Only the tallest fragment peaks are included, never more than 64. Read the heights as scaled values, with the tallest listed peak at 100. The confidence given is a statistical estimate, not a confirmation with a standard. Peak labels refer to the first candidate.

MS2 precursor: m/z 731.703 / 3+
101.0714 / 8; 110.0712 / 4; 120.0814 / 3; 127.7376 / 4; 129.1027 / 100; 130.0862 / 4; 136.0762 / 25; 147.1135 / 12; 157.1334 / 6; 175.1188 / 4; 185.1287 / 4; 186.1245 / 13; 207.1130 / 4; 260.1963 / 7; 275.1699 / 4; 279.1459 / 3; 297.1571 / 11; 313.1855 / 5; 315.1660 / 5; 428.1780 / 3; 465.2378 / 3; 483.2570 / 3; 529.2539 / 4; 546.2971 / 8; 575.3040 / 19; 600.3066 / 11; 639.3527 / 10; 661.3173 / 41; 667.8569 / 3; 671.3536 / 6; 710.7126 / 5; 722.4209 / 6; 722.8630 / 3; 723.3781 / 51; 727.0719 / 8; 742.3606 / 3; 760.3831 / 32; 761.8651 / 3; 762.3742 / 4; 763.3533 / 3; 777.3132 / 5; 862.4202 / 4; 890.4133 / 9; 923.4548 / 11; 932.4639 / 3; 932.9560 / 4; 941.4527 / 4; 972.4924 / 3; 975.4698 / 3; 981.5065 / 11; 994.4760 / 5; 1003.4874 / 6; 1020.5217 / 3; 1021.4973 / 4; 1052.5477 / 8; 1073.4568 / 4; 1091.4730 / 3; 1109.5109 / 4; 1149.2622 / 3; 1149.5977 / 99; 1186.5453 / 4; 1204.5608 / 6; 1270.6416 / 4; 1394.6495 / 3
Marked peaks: 147.1135 is y1 +K; 275.1699 is y2 +Q; 546.2971 is y5 +GDV; 661.3173 is y6 +N[Deamidated]; 760.3831 is y7 +V; 923.4548 is y8 +Y; 994.4760 is y9 +A; 1109.5109 is y10 +D; 1394.6495 is y13 +DGL; 761.8651 is y14²⁺ +K; 185.1287 is b2 +LA; 313.1855 is b3 +Q; 671.3536 is b6 +QMV; 600.3066 is b11²⁺; 1270.6416 is b12 +A; 129.1027 is y1-H2O; 130.0862 is y1-NH3; 529.2539 is y5-NH3; 742.3606 is y7-H2O; 1204.5608 is y11-H2O; 157.1334 is a2; 101.0714 is immonium Q; 136.0762 is immonium Y
Leading candidate: LAQQMVKDGLDAYVN[Deamidated]GDVQK
ID confidence: 0.98
Chemical formula: C94H153N25O33S
Calculated mass: 2192.0783 Da
Explained intensity: 47%
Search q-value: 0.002
Measured neutral mass: 2192.087 Da
Residues whose order the peaks leave open: L1-A2, Q4-V6, D8-L10, G16-V18

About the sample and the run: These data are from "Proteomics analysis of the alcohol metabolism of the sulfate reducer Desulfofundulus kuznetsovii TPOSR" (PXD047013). Organism of origin: Desulfofundulus sp. TPOSR. Recorded for this sample: strain: TPOSR (DSM 110707); genome: GCF_011393055.1; material: cells; treatment: lactate (20 mM) as electron donor; time: mid-exponential phase. The enzyme used for digestion was trypsin. The spectra come from Orbitrap Exploris 480, and fragmentation was by HCD.